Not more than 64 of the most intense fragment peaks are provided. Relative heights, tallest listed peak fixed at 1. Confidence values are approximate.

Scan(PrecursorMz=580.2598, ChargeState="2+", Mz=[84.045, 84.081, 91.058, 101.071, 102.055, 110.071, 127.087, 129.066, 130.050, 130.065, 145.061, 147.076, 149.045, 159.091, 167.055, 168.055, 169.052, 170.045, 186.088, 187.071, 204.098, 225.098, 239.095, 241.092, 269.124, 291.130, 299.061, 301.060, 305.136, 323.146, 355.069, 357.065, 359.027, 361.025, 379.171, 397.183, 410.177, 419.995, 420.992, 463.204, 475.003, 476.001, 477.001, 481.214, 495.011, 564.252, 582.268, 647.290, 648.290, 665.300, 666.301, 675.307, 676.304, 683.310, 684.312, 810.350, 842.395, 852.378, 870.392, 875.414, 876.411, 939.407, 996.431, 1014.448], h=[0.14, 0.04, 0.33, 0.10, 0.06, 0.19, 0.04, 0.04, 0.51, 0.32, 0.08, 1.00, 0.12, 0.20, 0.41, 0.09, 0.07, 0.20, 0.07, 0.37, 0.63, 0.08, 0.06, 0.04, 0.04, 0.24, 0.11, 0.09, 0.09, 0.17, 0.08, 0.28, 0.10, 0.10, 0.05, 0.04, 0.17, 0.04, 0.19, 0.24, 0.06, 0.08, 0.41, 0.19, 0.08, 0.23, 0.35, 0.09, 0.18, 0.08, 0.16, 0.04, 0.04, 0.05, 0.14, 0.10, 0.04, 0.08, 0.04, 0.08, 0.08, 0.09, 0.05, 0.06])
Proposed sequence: NAHSATTWSGQ - 99%
Modifications: none; Calculated mass: 1158.5054 Da; Mass error: -0.3 ppm; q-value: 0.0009; Species: Streptomyces avidinii; Observed mass: 1158.505 Da; Termini: one end was not made by the enzyme; Order not fixed by the main ion series: N1-A2
Peak identities: 84.045: imm. Q-NH3; 101.071: imm. Q; 110.071: imm. H; 129.066: y(1)-H2O; 130.050: y(1)-NH3; 145.061: int. SG; 147.076: y(1); 159.091: imm. W; 186.088: b(2); 187.071: y(2)-NH3; 204.098: y(2); 225.098: int. HS; 291.130: y(3); 305.136: b(3)-H2O; 323.146: b(3); 397.183: int. HSAT; 410.177: b(4); 463.204: b(5)-H2O; 481.214: b(5); 564.252: b(6)-H2O; 582.268: b(6); 665.300: b(7)-H2O; 683.310: b(7)

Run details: The biological material was derived from Pseudomonas aeruginosa BWHPSA046. Recorded for this sample: strain: PAO1; material: total cell lysate; extract: streptavidin enrichment of desthiobiotin-clicked proteins. Proteolytic enzyme: trypsin. Acquisition instrument: Q Exactive Plus. Processing: isotope clusters collapsed and converted to charge 1; other peaks left as measured.